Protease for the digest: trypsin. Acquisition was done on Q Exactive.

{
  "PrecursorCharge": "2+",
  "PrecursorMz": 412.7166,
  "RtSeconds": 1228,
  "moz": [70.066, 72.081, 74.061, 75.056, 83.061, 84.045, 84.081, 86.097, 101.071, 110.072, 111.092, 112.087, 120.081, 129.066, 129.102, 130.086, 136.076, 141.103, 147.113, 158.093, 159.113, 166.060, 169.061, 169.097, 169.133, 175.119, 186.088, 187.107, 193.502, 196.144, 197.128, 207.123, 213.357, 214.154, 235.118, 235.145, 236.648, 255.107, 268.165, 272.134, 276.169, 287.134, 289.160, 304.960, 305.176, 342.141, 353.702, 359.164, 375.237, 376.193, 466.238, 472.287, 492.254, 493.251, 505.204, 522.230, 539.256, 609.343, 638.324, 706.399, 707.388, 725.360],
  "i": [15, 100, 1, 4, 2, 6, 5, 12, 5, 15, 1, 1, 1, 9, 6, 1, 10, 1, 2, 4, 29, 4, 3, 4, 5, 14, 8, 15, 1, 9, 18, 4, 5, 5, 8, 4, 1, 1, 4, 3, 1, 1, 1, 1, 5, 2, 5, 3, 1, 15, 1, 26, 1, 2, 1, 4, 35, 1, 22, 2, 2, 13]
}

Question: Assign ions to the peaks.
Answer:
| m/z | ion |
|---|---|
| 72.081 | Imm-V |
| 112.087 | Imm-R-NH3 |
| 136.076 | Imm-Y |
| 158.093 | y1-NH3 |
| 159.113 | a2 |
| 169.097 | b2-H2O |
| 175.119 | y1 |
| 187.107 | b2 |
| 268.165 | b3-H2O |
| 272.134 | y2-NH3 |
| 289.160 | y2 |
| 359.164 | y3-NH3 |
| 376.193 | y3 |
| 522.230 | y4-NH3 |
| 539.256 | y4 |
| 638.324 | y5 |
| 725.360 | y6 |

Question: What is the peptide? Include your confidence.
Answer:
- VSVYSNR | 99%
Looks chimeric with: QIGQTPHPVTR [z=3] - y3 375.237, y4 472.287, y5 609.343, y6 706.399